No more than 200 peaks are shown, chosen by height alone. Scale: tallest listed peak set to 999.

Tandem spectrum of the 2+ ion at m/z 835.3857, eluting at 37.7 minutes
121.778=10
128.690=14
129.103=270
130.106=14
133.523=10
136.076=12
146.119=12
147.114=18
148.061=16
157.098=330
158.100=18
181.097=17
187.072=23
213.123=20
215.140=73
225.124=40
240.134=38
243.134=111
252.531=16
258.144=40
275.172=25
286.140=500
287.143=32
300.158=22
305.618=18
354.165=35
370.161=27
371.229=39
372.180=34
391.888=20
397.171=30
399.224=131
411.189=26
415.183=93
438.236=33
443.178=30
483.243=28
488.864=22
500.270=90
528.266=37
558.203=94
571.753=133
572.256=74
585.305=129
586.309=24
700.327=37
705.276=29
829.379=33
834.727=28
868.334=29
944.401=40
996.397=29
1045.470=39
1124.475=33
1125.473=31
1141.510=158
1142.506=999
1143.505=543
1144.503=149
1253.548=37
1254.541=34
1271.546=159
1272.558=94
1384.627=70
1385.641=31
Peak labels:
mz,ion
129.103,a2
130.106,a2 13C
136.076,imm Y
147.114,y1
157.098,b2
158.100,b2 13C
215.140,int(EL-CO)
225.124,int(EL-H2O)
243.134,int(EL)
258.144,a3
275.172,y2
286.140,b3
287.143,b3 13C
354.165,int(ELE-H2O)
371.229,a4
372.180,int(ELE)
399.224,b4
438.236,y3
443.178,int(EPTD)
500.270,a5
528.266,b5
558.203,int(PTDQ[Deamidated]D)
571.753,y9++
572.256,y9++ 13C
585.305,y4
586.309,y4 13C
700.327,y5
705.276,int(PTDQ[Deamidated]DF)
829.379,y6
944.401,y7
1142.506,y9
1143.505,y9 13C
1144.503,y9 13C2
1271.546,y10
1272.558,y10 13C
1384.627,y11
1385.641,y11 13C
Plausible peptides:
  GVELEPTDQ[Deamidated]DFYQK	confident, 99%
Mass error: +3.0 ppm; Matched intensity: 84%; Backbone bonds with an ion: 11 of 13; Protein: G protein-coupled receptor kinase 6 (GRK6, P43250); Residues: 488-501; Protein's organism: Homo sapiens; Precursor neutral mass: 1668.757 Da; Residues the ladder does not order: G1-V2, P6-T7

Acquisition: Derived from Homo sapiens. Protein cleavage by trypsin. Which fragmentation method? HCD.